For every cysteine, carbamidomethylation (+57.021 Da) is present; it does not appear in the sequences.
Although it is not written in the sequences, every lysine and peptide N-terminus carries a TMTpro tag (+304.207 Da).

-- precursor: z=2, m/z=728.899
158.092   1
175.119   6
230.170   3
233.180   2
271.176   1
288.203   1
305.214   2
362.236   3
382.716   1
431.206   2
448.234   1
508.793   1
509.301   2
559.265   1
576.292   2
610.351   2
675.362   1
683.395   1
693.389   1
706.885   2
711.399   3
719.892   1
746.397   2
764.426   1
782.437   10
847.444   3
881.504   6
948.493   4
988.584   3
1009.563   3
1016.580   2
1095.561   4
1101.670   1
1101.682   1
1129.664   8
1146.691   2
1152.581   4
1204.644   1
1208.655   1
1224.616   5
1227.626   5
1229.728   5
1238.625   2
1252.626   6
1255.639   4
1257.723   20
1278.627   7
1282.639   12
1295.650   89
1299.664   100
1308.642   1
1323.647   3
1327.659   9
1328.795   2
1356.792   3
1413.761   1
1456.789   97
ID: GFTTAVQCLR, probability 0.90
Modified residues: only the fixed ones | Elemental formula: C57[13C]7H106N16[15N]2O18S | Bond coverage: 9 of 9 | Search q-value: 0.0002 | Residues whose order the peaks leave open: none
Peak annotations: {"precursor": 1456.789, "b_5": 782.437, "y_1": 175.119, "b_6": 881.504, "y_8": 948.493, "y_9": 1095.561, "b_7": 1009.563, "b_4": 711.399, "y_7": 847.444, "b_1": 362.236, "y_6": 746.397, "b_2": 509.301, "y_3-NH3": 431.206, "b_3": 610.351, "tag ion": 305.214, "y_4": 576.292, "y_5": 675.362, "precursor-H2O(2+)": 719.892, "b_4-H2O": 693.389, "y_2-NH3": 271.176, "y_2": 288.203, "y_4-NH3": 559.265, "y_1-NH3": 158.092, "b_5-H2O": 764.426, "y_3": 448.234}

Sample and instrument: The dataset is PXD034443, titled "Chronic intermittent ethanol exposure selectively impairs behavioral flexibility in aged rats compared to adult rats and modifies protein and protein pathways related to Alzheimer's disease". Organism of origin: Rattus norvegicus. Experimental condition: material: hippocampus; time: aged (70 weeks old at start); tmt mix: ethanol gavage and water gavage rats; fraction: 10. The proteins had been digested by trypsin. Analysis was carried out on Q Exactive HF.